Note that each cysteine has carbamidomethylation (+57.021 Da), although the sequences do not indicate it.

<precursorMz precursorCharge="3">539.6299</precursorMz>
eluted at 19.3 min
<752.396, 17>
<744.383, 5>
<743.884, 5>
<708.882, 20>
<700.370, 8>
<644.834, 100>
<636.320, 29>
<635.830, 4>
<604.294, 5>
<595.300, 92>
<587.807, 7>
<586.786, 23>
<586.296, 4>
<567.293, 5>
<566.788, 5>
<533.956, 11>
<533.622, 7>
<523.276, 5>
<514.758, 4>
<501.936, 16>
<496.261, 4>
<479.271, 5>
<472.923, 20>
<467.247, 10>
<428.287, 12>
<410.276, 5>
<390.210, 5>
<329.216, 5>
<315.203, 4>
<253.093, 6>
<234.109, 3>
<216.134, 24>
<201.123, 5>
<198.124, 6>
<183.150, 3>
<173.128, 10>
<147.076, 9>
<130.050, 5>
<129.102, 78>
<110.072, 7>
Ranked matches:
  LSKVGSPSSRIDRTN (99%)
Modifications: none | Calculated mass: 1615.8642 Da | Error: +2.3 ppm | Backbone bonds with an ion: 8 of 14 | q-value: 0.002 | From protein: Acylphosphatase-2 (ACYP2, P14621) | Location: 66-80 | Species: Homo sapiens
Annotation:
<752.396, 17> (y14²⁺)
<744.383, 5> (y14-NH3²⁺ 13C)
<743.884, 5> (y14-NH3²⁺)
<708.882, 20> (y13²⁺)
<700.370, 8> (y13-NH3²⁺)
<644.834, 100> (y12²⁺)
<636.320, 29> (y12-NH3²⁺)
<635.830, 4> (y12-H2O²⁺)
<604.294, 5> (none)
<595.300, 92> (y11²⁺)
<587.807, 7> (none)
<586.786, 23> (y11-NH3²⁺)
<586.296, 4> (y11-H2O²⁺)
<567.293, 5> (y10²⁺ 13C)
<566.788, 5> (y10²⁺)
<533.956, 11> (parent-NH3³⁺)
<533.622, 7> (parent-H2O³⁺)
<523.276, 5> (y9²⁺)
<514.758, 4> (y9-NH3²⁺)
<501.936, 16> (y14³⁺)
<496.261, 4> (none)
<479.271, 5> (none)
<472.923, 20> (y13³⁺)
<467.247, 10> (none)
<428.287, 12> (b4)
<410.276, 5> (b4-H2O)
<390.210, 5> (y3)
<329.216, 5> (b3)
<315.203, 4> (internal SKV)
<253.093, 6> (none)
<234.109, 3> (y2)
<216.134, 24> (internal SK)
<201.123, 5> (b2)
<198.124, 6> (internal SK-H2O)
<183.150, 3> (none)
<173.128, 10> (a2)
<147.076, 9> (none)
<130.050, 5> (none)
<129.102, 78> (none)
<110.072, 7> (none)

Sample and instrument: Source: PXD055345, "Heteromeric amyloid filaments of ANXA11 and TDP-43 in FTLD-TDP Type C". The sample originates from Homo sapiens. Conditions of this sample: material: prefrontal cortex, sarkosyl-insoluble filament extract; clinical group: FTLD-TDP type C; extract: sarkosyl-insoluble, chymotrypsin digest; fraction: 3. Proteins were cut into peptides with chymotrypsin. Instrument: Q Exactive Plus, HCD.